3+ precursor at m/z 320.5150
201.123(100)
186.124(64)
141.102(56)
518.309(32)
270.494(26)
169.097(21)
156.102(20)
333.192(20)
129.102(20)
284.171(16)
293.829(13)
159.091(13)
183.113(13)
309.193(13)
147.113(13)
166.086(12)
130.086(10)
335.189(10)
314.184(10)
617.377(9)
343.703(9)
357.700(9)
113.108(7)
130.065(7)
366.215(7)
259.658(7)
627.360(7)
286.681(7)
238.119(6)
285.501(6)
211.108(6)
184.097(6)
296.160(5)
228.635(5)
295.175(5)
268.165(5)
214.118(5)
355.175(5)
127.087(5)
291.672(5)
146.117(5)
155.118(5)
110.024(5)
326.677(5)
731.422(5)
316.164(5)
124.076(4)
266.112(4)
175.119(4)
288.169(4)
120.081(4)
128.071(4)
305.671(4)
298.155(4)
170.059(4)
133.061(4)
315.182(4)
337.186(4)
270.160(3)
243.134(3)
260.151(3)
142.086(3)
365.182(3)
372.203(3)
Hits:
* DINVK(+57.02)WK [highly likely, 90%]
Mass error: -0.5 ppm
Bonds covered: 5 of 6
Order not shown by the fragments: D1-I2
Matched peaks:
201.123(100) a2
186.124(64) ?
141.102(56) ?
518.309(32) y3
270.494(26) ?
169.097(21) ?
156.102(20) ?
333.192(20) y2
129.102(20) y1-H2O
284.171(16) ?
293.829(13) ?
159.091(13) imm(W)
183.113(13) ?
309.193(13) y4²⁺
147.113(13) y1
166.086(12) ?
130.086(10) y1-NH3
335.189(10) ?
314.184(10) ?
617.377(9) y4
343.703(9) ?
357.700(9) y5-NH3²⁺
113.108(7) ?
130.065(7) ?
366.215(7) y5²⁺
259.658(7) y3²⁺
627.360(7) ?
286.681(7) ?
238.119(6) ?
285.501(6) ?
211.108(6) b2-H2O
184.097(6) ?
296.160(5) ?
228.635(5) ?
295.175(5) ?
268.165(5) ?
214.118(5) ?
355.175(5) ?
127.087(5) ?
291.672(5) ?
146.117(5) ?
155.118(5) ?
110.024(5) ?
326.677(5) ?
731.422(5) y5
316.164(5) y2-NH3
124.076(4) ?
266.112(4) ?
175.119(4) ?
288.169(4) ?
120.081(4) ?
128.071(4) ?
305.671(4) ?
298.155(4) ?
170.059(4) ?
133.061(4) ?
315.182(4) y2-H2O
337.186(4) ?
270.160(3) ?
243.134(3) ?
260.151(3) ?
142.086(3) ?
365.182(3) ?
372.203(3) ?

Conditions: Digest: trypsin. Mass spectrometer: Q Exactive HF. Fragmentation method: HCD.